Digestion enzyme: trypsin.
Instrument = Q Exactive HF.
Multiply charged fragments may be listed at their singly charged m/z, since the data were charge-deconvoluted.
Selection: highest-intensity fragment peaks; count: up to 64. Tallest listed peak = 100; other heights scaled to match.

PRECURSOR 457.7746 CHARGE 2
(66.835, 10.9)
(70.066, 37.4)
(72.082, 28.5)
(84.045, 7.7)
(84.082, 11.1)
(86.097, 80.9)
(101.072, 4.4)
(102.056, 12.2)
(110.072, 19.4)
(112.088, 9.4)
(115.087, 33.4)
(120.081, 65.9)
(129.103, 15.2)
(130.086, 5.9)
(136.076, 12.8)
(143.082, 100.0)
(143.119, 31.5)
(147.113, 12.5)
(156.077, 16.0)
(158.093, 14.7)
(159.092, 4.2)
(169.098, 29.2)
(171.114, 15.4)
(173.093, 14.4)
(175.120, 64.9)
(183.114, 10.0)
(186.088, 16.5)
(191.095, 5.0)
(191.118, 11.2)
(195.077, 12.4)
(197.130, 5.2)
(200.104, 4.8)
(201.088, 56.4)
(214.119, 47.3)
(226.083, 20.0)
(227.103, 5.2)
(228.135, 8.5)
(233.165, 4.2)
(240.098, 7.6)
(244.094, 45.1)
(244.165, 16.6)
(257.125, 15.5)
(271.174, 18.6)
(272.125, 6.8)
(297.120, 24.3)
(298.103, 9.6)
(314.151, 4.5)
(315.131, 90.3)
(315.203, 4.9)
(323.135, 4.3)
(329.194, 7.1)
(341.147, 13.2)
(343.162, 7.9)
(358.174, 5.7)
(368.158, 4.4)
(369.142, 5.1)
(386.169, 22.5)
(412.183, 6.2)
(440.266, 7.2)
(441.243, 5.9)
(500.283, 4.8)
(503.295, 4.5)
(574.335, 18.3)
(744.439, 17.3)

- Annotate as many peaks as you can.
  84.045 [immonium Q-NH3] | 86.097 [immonium L/I] | 101.072 [immonium Q] | 112.088 [immonium R-NH3] | 143.119 [a2] | 158.093 [y1-NH3] | 171.114 [b2] | 175.120 [y1] | 228.135 [b3] | 503.295 [y4] | 574.335 [y5] | 744.439 [y7]

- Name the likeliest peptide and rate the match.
  GIGLAISQR (prob. 98%)

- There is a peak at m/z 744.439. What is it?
  Ion y7 is the peak at m/z 744.439: the last 7 residues (GLAISQR), charge 1+.

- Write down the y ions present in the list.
  y1, y4, y5 and y7.